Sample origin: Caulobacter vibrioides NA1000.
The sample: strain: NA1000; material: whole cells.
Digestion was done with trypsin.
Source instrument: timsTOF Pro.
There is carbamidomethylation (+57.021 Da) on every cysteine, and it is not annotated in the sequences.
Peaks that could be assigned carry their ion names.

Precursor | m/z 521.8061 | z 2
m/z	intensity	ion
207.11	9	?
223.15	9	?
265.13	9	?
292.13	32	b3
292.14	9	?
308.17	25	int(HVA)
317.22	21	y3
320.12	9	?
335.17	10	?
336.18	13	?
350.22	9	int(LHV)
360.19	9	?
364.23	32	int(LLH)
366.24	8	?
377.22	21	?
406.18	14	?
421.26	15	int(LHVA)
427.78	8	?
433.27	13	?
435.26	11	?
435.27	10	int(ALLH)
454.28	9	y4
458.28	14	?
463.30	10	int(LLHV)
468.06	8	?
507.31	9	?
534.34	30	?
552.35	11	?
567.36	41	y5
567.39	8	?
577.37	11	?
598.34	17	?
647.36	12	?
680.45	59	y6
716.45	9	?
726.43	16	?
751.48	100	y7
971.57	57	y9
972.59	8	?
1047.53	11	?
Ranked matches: {"AGYALLHVAK": "99%"}
Modifications: none
Elemental formula: C49H79N13O12
Error: +0.5 ppm
Explained intensity: 57%
Protein's organism: Caulobacter vibrioides
Measured neutral mass: 1041.598 Da
Stretches of unproven order: G2-Y3, V8-K10